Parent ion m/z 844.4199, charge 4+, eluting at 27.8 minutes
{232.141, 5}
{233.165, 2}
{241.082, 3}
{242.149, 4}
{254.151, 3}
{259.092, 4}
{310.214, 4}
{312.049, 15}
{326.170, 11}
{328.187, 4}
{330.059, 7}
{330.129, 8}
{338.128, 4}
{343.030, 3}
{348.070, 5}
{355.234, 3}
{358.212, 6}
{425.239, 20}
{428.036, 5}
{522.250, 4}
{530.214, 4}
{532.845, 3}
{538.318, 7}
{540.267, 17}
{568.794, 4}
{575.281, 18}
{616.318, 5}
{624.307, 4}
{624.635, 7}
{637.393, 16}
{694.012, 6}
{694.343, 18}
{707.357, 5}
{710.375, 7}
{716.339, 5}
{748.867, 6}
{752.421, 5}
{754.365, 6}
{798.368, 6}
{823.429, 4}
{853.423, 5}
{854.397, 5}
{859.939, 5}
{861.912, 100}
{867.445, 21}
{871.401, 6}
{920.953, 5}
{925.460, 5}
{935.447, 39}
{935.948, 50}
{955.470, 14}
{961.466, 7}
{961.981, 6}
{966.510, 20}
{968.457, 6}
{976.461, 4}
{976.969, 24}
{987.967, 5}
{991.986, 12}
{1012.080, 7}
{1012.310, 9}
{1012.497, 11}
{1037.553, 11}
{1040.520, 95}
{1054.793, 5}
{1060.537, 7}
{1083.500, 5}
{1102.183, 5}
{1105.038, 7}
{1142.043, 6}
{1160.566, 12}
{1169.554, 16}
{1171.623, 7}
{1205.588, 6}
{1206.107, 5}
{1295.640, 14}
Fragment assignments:
  748.867 y11^2+
  861.912 y13^2+
  935.447 y14^2+
  991.986 y15^2+
  1040.520 y16^2+
  694.012 y16^3+
  1105.038 y17^2+
  1169.554 y18^2+
  328.187 b3
  425.239 b4
  538.318 b5
  637.393 b6
  752.421 b7
  867.445 b8
  966.510 b9
  1037.553 b10
  1295.640 b12
  1160.566 y18-H2O^2+
  241.082 int EE-H2O
  259.092 int EE
  310.214 int PLV
  326.170 int DPL
  330.129 int VDD
  358.212 int PLF
  540.267 int PLVDD
  935.948 y14^2+ M+1
Interpretation: IVDPLVDDVAEEPLFPENNYYEERRPQK (prob. 0.99)
Mods: none; Cleavages seen: 14 of 27; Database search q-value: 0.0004; Species: Caulobacter vibrioides; Neutral mass: 3373.650 Da; Stretches of unproven order: I1-D3, P16-E17, N18-K28

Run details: Sample species: Caulobacter vibrioides NA1000. The sample: strain: NA1000; material: cells; genotype: wild type; time: exponential phase; medium: PYE; extract: SCX fraction, IMAC phosphopeptide enrichment. The digestion used trypsin. MS instrument: Q Exactive | fragmentation: HCD.